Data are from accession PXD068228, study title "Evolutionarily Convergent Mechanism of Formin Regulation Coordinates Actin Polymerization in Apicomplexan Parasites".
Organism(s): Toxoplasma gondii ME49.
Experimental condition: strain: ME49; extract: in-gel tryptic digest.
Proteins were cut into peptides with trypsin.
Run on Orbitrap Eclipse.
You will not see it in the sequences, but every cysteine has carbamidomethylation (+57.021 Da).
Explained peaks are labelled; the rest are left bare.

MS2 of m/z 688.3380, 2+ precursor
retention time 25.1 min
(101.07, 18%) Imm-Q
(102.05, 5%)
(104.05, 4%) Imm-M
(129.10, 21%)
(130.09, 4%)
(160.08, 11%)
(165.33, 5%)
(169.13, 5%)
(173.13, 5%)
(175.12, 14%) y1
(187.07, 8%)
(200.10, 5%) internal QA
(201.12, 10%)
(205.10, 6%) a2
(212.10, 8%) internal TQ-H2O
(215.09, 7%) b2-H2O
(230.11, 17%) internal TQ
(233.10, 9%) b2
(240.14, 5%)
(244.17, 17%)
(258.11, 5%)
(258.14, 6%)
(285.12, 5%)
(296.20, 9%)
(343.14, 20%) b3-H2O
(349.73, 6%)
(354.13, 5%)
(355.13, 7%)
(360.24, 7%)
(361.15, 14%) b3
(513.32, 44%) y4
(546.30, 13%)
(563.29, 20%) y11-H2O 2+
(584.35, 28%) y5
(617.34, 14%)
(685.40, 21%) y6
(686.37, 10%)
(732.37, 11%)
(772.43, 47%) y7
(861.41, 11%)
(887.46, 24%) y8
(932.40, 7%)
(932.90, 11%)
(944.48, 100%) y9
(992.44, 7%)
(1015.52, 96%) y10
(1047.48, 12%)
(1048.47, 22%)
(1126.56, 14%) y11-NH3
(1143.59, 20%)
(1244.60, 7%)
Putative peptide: MTQAGDSTAPQLR
Probability correct: 99%
Molecular formula: C55H94N18O21S
Backbone bonds with an ion: 9 of 12
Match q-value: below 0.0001
Species: Toxoplasma gondii
Precursor neutral mass: 1374.661 Da